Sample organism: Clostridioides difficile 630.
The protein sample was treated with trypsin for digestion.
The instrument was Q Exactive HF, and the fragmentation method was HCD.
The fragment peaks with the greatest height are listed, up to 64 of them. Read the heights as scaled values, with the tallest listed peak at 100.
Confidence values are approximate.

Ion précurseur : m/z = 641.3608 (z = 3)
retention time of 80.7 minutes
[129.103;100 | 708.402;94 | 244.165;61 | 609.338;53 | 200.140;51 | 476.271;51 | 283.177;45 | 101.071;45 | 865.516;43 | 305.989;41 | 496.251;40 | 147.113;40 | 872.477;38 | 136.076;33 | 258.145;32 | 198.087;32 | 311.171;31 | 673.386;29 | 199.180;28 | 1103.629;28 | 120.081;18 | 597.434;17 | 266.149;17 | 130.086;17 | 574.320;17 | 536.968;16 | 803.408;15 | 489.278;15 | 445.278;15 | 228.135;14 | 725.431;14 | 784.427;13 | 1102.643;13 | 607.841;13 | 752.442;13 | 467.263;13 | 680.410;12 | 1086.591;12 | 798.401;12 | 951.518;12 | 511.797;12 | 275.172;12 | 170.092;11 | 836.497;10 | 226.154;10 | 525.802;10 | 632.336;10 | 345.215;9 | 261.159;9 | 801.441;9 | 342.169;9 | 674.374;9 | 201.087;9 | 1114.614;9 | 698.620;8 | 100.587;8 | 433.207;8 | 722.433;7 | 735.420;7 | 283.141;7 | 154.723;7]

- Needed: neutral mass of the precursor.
  Computed: 1921.061 Da. Method: (m/z − 1.00728) × 3.

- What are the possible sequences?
  (pyro)-QRLDIVKDVAQVEGIQK
Confidence: 99%

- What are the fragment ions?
  101.071 -> Q immonium, 129.103 -> y1-H2O, 130.086 -> y1-NH3, 147.113 -> y1, 258.145 -> y2-NH3, 275.172 -> y2, 445.278 -> y4, 467.263 -> b8-H2O^2, 476.271 -> b8^2, 496.251 -> b4, 525.802 -> b9^2, 574.320 -> y5, 607.841 -> y11^2, 609.338 -> b5, 673.386 -> y6, 680.410 -> a6, 708.402 -> b6, 784.427 -> y7-NH3, 801.441 -> y7, 836.497 -> b7, 872.477 -> y8, 951.518 -> b8, 1086.591 -> y10, 1103.629 -> b10-H2O

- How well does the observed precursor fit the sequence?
  theoretical_mz=641.3617; error=-1.4 ppm.

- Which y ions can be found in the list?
  y1, y2, y4, y5, y6, y7, y8, y10 and y11.